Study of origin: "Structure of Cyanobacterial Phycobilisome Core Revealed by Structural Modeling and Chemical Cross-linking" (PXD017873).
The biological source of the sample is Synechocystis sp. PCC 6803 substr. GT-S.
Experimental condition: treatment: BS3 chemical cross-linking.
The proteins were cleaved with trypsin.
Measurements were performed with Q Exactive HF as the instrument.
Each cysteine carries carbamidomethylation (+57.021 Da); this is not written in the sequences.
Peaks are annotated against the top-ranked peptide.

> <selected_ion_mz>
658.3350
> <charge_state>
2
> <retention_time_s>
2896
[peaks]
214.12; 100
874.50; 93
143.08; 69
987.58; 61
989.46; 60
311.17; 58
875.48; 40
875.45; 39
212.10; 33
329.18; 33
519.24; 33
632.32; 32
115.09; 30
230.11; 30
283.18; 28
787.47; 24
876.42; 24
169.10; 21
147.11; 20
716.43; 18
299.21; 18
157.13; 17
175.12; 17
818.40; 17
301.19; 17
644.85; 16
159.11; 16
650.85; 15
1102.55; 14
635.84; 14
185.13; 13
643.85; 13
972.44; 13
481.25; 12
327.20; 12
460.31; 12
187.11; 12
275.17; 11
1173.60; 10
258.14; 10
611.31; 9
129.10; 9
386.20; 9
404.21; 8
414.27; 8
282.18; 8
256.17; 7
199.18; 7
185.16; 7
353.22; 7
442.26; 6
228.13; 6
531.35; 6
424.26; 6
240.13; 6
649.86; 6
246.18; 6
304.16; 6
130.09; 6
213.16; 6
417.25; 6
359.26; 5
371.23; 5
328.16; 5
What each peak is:
147.11 → y1 +K
275.17 → y2 +Q
404.21 → y3 +E
519.24 → y4 +D
632.32 → y5 +I
818.40 → y6 +W
1102.55 → y9 +LNG
1173.60 → y10 +A
143.08 → b2 +AA
214.12 → b3 +A
327.20 → b4 +L
129.10 → y1-H2O
130.09 → y1-NH3
258.14 → y2-NH3
386.20 → y3-H2O
972.44 → y8-NH3
115.09 → a2
299.21 → a4
256.17 → int. AAL
Proposed peptide: AAALNGWIDEQK
Certainty: almost certain
Molecular formula: C58H90N16O19
Bonds covered: 9 of 11
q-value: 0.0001
Source protein: Delta-aminolevulinic acid dehydratase (hemB, P77969)
Position in protein: 285-296
Species: Synechocystis sp.
Probably co-isolated: AASVISANAATIVK, charge 2, m/z 658.38; its peaks: b3 230.11, y2 246.18, b4 329.18, y3 359.26, b5 442.26, y4 460.31, y5 531.35, y7 716.43, y8 787.47, y9 874.50, y10 987.58